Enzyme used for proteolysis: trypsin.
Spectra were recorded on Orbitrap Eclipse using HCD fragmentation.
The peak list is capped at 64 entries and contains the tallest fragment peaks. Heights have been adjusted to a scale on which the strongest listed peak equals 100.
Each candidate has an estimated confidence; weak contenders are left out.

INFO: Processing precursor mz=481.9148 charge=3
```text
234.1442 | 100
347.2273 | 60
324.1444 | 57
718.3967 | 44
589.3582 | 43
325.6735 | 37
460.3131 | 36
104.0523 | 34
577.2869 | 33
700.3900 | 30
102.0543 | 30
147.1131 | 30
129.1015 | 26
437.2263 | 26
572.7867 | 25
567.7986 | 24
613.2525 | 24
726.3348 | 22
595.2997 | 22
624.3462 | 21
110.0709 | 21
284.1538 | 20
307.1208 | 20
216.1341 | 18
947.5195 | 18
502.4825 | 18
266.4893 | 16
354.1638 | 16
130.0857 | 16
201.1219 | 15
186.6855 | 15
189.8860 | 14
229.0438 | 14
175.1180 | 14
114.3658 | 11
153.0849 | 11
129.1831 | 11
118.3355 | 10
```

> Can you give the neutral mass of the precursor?
1442.723 Da = 3 × (m/z − 1.00728).

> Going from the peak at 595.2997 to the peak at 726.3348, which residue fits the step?
The distance between the peaks is 131.0351, which fits the residue mass of methionine (M), 131.0405.

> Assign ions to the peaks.
147.11 = y1, 234.14 = y2, 347.23 = y3, 460.31 = y4, 589.36 = y5, 718.40 = y6, 572.79 = y10^2+, 437.23 = b3, 595.30 = b5, 726.33 = b6, 129.10 = y1-H2O, 130.09 = y1-NH3, 216.13 = y2-H2O, 700.39 = y6-H2O, 577.29 = b5-H2O, 201.12 = int. LS, 324.14 = int. WH, 102.05 = imm(E), 104.05 = imm(M), 110.07 = imm(H)

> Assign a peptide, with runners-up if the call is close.
1. IWHSAMEELLSK | 0.99

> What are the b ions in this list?
b3, b5 and b6.

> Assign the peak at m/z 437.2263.
The peak at m/z 437.2263 belongs to b3, i.e. the first 3 residues (IWH), charge 1+.

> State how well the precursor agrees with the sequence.
The error is -0.1 ppm, given a calculated m/z of 481.9149.